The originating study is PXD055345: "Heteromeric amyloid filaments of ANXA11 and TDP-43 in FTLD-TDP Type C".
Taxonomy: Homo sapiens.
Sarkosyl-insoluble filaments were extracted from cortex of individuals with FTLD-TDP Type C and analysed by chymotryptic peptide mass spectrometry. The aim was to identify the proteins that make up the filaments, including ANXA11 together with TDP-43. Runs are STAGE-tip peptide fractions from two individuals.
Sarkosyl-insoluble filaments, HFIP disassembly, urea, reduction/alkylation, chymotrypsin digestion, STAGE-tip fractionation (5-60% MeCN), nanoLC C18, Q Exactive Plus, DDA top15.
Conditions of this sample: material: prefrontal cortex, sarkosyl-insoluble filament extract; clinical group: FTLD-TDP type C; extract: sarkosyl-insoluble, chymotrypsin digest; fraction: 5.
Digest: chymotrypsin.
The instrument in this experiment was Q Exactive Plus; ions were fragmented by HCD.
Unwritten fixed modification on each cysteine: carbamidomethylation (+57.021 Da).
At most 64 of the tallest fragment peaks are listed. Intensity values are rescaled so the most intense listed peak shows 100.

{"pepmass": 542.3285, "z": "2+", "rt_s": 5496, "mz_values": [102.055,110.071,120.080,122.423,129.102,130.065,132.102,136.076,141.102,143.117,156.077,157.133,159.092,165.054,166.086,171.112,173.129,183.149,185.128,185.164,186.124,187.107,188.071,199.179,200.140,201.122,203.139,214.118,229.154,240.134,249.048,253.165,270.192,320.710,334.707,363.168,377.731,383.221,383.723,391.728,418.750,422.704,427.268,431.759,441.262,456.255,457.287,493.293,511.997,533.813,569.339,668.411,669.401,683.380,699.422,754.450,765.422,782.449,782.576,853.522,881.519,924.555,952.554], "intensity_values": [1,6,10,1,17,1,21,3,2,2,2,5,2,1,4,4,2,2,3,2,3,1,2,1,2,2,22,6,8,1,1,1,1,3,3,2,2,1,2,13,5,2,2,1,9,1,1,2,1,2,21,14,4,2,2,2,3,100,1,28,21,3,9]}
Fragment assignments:
132.102,y1 +L
203.139,y2 +A
270.192,b2 +LR
569.339,b5 +ALD
668.411,b6 +V
334.707,b6²⁺
782.449,b7 +N
391.728,b7²⁺
881.519,b8 +V
441.262,b8²⁺
952.554,b9 +A
185.128,y2-H2O
253.165,b2-NH3
765.422,b7-NH3
754.450,a7
853.522,a8
924.555,a9
533.813,prec-NH3²⁺
143.117,internal VA-CO
171.112,internal VA
186.124,internal VN-CO
214.118,internal VN
456.255,internal RALD
Candidate sequences:
1. LRALDVNVAL, 0.99
Mods: none
Calculated monoisotopic mass: 1082.6448 Da
Precursor error: -2.2 ppm
Backbone bonds with an ion: 6 of 9
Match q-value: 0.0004
Protein match: Retinol-binding protein 1 (RBP1, P09455)
Organism: Homo sapiens
Neutral mass: 1082.642 Da